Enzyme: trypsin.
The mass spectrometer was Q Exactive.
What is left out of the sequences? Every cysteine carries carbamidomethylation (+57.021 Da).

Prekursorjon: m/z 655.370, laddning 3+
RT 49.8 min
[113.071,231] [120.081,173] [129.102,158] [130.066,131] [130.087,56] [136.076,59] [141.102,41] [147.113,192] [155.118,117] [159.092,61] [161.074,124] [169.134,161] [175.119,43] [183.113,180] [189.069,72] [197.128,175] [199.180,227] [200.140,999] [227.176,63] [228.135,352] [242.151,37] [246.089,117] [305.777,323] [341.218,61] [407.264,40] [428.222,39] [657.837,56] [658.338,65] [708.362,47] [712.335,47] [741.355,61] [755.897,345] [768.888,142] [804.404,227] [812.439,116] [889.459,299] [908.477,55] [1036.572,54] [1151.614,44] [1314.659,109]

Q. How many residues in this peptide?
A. Number of residues: 16.

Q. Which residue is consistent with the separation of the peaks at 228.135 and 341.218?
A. Between the peaks lies a gap of 113.083, matching leucine or isoleucine (L/I), for which the residue mass is 113.084.

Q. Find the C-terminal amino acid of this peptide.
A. K, that is, lysine.

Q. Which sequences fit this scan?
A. NIILPVYDKSLWDFLK
Confidence: secure

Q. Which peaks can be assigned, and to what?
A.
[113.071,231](unknown) [120.081,173](immonium F) [129.102,158](y1-H2O) [130.066,131](unknown) [130.087,56](y1-NH3) [136.076,59](immonium Y) [141.102,41](unknown) [147.113,192](y1) [155.118,117](unknown) [159.092,61](immonium W) [161.074,124](unknown) [169.134,161](int PV-CO) [175.119,43](unknown) [183.113,180](unknown) [189.069,72](unknown) [197.128,175](int PV) [199.180,227](int II-CO) [200.140,999](a2) [227.176,63](int II) [228.135,352](b2) [242.151,37](unknown) [246.089,117](unknown) [305.777,323](unknown) [341.218,61](b3) [407.264,40](y3) [428.222,39](unknown) [657.837,56](y10²⁺) [658.338,65](y10²⁺ iso1) [708.362,47](y5) [712.335,47](unknown) [741.355,61](unknown) [755.897,345](y12²⁺) [768.888,142](unknown) [804.404,227](unknown) [812.439,116](y13²⁺) [889.459,299](unknown) [908.477,55](y7) [1036.572,54](y8) [1151.614,44](y9) [1314.659,109](y10)

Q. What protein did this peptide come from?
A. Apolipoprotein B-100 (APOB, P04114), residues 3674 to 3689.